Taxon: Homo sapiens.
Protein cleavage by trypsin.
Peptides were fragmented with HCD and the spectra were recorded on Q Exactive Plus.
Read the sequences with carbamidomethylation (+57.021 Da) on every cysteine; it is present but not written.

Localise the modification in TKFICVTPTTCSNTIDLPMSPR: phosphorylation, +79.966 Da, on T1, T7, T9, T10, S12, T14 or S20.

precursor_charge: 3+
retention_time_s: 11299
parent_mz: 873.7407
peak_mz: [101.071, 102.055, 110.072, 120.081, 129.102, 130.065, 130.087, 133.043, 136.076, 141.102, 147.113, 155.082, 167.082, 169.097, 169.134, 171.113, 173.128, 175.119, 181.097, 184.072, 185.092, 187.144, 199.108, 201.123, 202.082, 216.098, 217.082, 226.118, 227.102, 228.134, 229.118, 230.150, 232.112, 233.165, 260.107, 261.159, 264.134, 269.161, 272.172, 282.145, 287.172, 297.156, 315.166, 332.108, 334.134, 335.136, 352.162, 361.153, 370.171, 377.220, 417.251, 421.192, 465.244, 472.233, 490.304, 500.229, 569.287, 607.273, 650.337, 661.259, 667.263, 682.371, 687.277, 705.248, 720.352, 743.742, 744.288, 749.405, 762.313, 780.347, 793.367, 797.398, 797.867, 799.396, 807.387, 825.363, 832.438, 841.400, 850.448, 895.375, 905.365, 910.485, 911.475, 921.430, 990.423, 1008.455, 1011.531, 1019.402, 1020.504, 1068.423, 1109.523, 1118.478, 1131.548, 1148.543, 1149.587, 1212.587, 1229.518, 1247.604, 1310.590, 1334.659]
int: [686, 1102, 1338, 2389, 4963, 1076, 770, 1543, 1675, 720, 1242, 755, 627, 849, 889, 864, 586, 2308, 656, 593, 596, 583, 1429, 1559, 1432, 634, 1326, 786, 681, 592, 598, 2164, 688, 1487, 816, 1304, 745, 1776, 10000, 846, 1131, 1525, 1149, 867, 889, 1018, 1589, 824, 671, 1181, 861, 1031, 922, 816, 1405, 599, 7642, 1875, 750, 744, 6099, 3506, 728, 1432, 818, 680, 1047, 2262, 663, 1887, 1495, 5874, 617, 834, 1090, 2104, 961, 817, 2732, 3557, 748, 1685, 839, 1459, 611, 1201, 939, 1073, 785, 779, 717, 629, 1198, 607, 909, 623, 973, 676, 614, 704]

It is on S20, making the peptide TKFICVTPTTCSNTIDLPMS(ph)PR. A modification at S20 accounts for y5 at 667.263, y6 at 780.347 and y7 at 895.375, whereas one at T14 does not. Placement on S20 fits y5 at 667.263, y6 at 780.347 and y7 at 895.375; placement on S12 does not. Placement on S20 fits y5 at 667.263, y6 at 780.347 and y7 at 895.375; placement on T10 does not.

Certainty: very high
Assigned peaks: 272.172: y2, 569.287: y5-H3PO4, 667.263: y5, 797.398: y7-H3PO4, 895.375: y7, 682.371: y6-H3PO4, 850.448: b7, 120.081: imm(F), 175.119: y1, 749.405: b6, 230.150: b2, 780.347: y6, 910.485: y8-H3PO4, 201.123: internal VT, 133.043: imm(C(cam)), 233.165: internal FI-CO, 202.082: internal SN, 199.108: internal TP, 490.304: b4, 261.159: internal FI, 1008.455: y8, 377.220: b3, 421.192: internal FIC, 832.438: b7-H2O, 1011.531: y9-H3PO4, 465.244: b8-H2O++, 1149.587: b10, 334.134: y5++, 171.113: internal TP-CO, 361.153: internal CVT, 260.107: internal CV, 472.233: y4-H3PO4, 650.337: b5, 661.259: internal PTTCSN, 1109.523: y9, 232.112: internal CV-CO, 181.097: internal TP-H2O, 216.098: internal NT, 1212.587: y11-H3PO4, 797.867: b14-NH3++, 1310.590: y11, 229.118: internal ID, 184.072: internal SN-H2O, 173.128: internal VT-CO